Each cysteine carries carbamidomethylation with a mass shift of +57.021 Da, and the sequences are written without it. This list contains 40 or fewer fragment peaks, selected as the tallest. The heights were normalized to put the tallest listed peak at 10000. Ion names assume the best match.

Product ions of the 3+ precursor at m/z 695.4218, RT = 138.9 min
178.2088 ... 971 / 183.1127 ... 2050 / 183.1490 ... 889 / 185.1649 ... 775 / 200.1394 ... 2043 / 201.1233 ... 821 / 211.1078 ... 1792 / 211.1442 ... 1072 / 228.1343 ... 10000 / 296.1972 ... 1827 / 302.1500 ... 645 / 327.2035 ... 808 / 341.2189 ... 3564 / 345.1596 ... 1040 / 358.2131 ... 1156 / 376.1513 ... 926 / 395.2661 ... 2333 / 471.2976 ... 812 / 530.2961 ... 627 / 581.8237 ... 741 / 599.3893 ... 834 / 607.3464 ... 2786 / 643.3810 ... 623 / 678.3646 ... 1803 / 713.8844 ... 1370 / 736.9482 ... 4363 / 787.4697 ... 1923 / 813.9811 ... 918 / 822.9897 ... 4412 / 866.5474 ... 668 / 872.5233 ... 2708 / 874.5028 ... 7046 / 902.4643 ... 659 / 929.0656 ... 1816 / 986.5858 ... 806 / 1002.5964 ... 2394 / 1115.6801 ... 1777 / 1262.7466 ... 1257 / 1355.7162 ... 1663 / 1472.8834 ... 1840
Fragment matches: 607.3464 is y(5), 874.5028 is y(8), 1002.5964 is y(9), 1115.6801 is y(10), 1262.7466 is y(11), 1472.8834 is y(13), 736.9482 is y(13)^2, 787.4697 is y(14)^2, 822.9897 is y(15)^2, 872.5233 is y(16)^2, 929.0656 is y(17)^2, 228.1343 is b(2), 341.2189 is b(3), 813.9811 is y(15)-H2O^2, 211.1078 is b(2)-NH3, 200.1394 is a(2), 183.1127 is internal SI-H2O, 183.1490 is internal PL-CO, 201.1233 is internal SI, 211.1442 is internal PL, 327.2035 is internal NLV, 358.2131 is internal PLF, 471.2976 is internal PLFL, 599.3893 is internal PLFLK
Possible sequences: {"LNLVATPLFLKPGIPYSIK": "very strong"}
Modified residues: none
Theoretical neutral mass: 2083.2445 Da
Intensity explained: 77%
Backbone bonds with an ion: 10 of 18
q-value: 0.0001
Measured neutral mass: 2083.244 Da
Order not shown by the fragments: L1-N2, P7-L8, P12-I14, P15-K19

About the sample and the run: Sample: Macaca mulatta. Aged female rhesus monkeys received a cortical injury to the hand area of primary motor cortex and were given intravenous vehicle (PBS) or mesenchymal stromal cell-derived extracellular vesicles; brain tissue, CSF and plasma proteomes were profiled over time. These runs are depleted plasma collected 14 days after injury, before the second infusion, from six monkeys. Sample details: material: depleted plasma; health: cortical injury of primary motor cortex; time: 14 days after injury (before second infusion). Enzyme used for proteolysis: trypsin. Fragmentation was carried out by HCD, with Orbitrap Fusion Lumos as the instrument.